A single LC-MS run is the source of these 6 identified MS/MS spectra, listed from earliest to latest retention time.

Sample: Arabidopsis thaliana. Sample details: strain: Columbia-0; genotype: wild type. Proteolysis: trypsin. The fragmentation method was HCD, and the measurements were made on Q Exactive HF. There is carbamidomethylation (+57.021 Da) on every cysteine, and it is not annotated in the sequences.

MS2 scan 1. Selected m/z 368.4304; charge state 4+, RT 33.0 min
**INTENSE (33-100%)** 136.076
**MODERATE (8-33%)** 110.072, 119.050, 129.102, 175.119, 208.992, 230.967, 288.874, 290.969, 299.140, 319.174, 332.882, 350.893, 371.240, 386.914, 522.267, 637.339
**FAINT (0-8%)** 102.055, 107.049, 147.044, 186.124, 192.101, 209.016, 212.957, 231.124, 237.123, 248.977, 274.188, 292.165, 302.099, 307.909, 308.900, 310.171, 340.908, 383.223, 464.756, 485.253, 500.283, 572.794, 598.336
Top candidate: YYTDYKHEPVR
Confidence: very strong, 99%
Other candidates: none
Precursor error: -1.0 ppm; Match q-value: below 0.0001; Stretches of unproven order: none
Matched peaks: imm. E 102.055; imm. H 110.072; imm. Y 136.076; y1 175.119; y3++ 186.124; y2 274.188; internal-YK 292.165; a2 299.140; y7+++ 310.171; y5++ 319.174; y3 371.240; y6++ 383.223; y7++ 464.756; y4 500.283; y8++ 522.267; y9++ 572.794; y5 637.339

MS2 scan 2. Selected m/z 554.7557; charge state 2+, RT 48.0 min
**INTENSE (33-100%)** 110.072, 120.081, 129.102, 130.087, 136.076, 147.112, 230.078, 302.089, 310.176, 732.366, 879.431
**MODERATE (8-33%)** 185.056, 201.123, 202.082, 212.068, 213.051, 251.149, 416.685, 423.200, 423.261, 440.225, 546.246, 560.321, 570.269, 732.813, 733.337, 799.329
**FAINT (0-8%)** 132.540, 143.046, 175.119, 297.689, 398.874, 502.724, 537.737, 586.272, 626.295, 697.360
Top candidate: DNFGDHLYK
Confidence: very strong, 99%
Other candidates: none
Precursor error: -1.5 ppm; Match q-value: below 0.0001; Stretches of unproven order: D1-N2, G4-D5
Matched peaks: imm. H 110.072; imm. F 120.081; y1-H2O 129.102; y1-NH3 130.087; imm. Y 136.076; y1 147.112; a2 202.082; b2-H2O 212.068; b2-NH3 213.051; b2 230.078; internal-HL 251.149; y2 310.176; internal-GDHL 423.200; y3 423.261; y7++ 440.225; p-NH3++ 546.246; y4 560.321; y6 732.366; b7 799.329; y7 879.431

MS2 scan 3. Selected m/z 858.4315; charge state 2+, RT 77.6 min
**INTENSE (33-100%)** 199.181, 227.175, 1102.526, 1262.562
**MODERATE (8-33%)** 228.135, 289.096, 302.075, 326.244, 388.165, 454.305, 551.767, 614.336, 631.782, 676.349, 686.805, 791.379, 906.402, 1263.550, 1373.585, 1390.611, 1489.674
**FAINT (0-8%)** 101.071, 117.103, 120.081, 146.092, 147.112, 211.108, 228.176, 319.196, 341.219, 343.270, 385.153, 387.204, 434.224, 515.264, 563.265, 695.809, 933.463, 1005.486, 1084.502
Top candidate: LLVQCPVDDLEDTAK
Confidence: very strong, 99%
Other candidates: none
Precursor error: +2.2 ppm; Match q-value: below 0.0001; Stretches of unproven order: T13-A14
Matched peaks: imm. Q 101.071; y1 147.112; a2 199.181; b2 227.175; internal-VQ 228.135; internal-QC 289.096; y3 319.196; b3 326.244; internal-LVQ 341.219; internal-VQC 388.165; y4 434.224; b4 454.305; y10++ 551.767; y5 563.265; b5 614.336; y11++ 631.782; y6 676.349; y12-H2O++ 686.805; y12++ 695.809; y7 791.379; y8 906.402; y9 1005.486; y10-H2O 1084.502; y10 1102.526; y11 1262.562; y12-NH3 1373.585; y12 1390.611; y13 1489.674

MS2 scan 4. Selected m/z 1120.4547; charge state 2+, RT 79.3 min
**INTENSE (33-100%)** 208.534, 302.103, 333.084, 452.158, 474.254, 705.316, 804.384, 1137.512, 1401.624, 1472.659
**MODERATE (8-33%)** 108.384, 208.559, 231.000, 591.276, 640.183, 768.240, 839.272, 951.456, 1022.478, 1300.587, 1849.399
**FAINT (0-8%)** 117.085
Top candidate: CGDFCQATYDAFVNDQNSK
Confidence: very strong, 99%
Other candidates: none
Precursor error: +0.1 ppm; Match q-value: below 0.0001; Stretches of unproven order: C1-D3, F4-C5, D15-K19
Matched peaks: b3 333.084; y5 591.276; b5 640.183; y6 705.316; b6 768.240; y7 804.384; b7 839.272; y8 951.456; y9 1022.478; y10 1137.512; y11 1300.587; y12 1401.624; y13 1472.659

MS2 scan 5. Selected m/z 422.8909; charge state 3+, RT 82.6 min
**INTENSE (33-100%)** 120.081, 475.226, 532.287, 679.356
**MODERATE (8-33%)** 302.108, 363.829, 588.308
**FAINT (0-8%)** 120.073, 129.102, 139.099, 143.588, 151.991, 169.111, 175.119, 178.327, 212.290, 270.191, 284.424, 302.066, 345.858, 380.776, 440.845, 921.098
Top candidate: RLFDFLGNER
Confidence: very strong, 99%
Other candidates: none
Precursor error: -0.6 ppm; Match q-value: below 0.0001; Stretches of unproven order: R1-L2, F3-D4, G7-E9
Matched peaks: imm. F 120.081; y1 175.119; b2 270.191; y4 475.226; b4 532.287; y5 588.308; b5 679.356

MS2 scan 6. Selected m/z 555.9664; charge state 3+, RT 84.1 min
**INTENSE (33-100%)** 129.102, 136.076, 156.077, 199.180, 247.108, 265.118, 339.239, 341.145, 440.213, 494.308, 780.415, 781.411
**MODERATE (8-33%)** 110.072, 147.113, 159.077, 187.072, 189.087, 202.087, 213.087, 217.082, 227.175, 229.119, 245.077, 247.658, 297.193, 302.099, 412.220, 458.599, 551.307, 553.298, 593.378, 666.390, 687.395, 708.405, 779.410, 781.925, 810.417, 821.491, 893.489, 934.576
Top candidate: EYPDQVILDVPLKH
Confidence: very strong, 99%
Other candidates: none
Precursor error: -0.0 ppm; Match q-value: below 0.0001; Stretches of unproven order: E1-Y2, P3-V6, P11-K13
Matched peaks: imm. H 110.072; imm. Y 136.076; y1 156.077; y4++ 247.658; a2 265.118; y5++ 297.193; internal-PLK 339.239; internal-PDQ 341.145; internal-PDQV 440.213; y12+++ 458.599; y4 494.308; internal-PDQVI 553.298; y5 593.378; y12++ 687.395; y6 708.405; y7 821.491; y8 934.576